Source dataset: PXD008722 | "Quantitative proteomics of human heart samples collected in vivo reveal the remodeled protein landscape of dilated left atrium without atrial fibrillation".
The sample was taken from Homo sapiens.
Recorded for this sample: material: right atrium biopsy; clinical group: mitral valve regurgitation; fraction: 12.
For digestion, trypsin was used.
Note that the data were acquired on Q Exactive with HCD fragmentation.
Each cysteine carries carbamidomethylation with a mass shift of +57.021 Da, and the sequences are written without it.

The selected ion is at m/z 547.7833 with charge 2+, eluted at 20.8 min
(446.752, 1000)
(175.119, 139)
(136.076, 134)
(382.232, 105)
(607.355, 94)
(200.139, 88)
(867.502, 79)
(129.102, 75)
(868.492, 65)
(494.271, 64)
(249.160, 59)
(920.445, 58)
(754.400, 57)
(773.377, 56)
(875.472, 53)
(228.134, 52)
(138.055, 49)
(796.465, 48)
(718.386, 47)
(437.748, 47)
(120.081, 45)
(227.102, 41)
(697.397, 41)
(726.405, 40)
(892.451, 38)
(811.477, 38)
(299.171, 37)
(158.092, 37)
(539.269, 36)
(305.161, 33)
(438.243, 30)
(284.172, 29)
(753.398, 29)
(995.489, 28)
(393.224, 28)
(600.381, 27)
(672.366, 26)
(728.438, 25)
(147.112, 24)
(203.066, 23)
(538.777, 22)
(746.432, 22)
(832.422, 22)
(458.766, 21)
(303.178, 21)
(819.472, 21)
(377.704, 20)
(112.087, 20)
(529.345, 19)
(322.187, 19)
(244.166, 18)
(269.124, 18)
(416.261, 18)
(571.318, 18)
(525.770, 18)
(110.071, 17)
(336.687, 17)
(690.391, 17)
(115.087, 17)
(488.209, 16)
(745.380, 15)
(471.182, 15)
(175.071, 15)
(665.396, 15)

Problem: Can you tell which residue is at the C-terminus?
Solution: Arginine, R.

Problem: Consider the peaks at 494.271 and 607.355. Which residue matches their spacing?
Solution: The difference is 113.084, which corresponds to leucine or isoleucine (L/I), residue mass 113.084.

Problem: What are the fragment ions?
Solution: 175.119 (y1 +R); 322.187 (y2 +F); 393.224 (y3 +A); 494.271 (y4 +T); 607.355 (y5 +L); 382.232 (y6²⁺ +R); 446.752 (y7²⁺ +E); 203.066 (b2 +SD); 488.209 (b4 +ER); 773.377 (b7 +LTA); 920.445 (b8 +F); 158.092 (y1-NH3); 305.161 (y2-NH3); 746.432 (y6-NH3); 875.472 (y7-NH3); 437.748 (y7-H2O²⁺); 438.243 (y7-NH3²⁺); 471.182 (b4-NH3); 175.071 (a2); 745.380 (a7); 892.451 (a8); 538.777 (prec-H2O²⁺); 539.269 (prec-NH3²⁺); 112.087 (R-NH3 immonium); 120.081 (F immonium)

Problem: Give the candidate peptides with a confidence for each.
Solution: {"SDERLTAFR": 0.99}

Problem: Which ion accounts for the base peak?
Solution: The ion y7²⁺ accounts for m/z 446.752: the last 7 residues (ERLTAFR), charge 2+.

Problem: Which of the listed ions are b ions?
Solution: b2, b4, b7 and b8.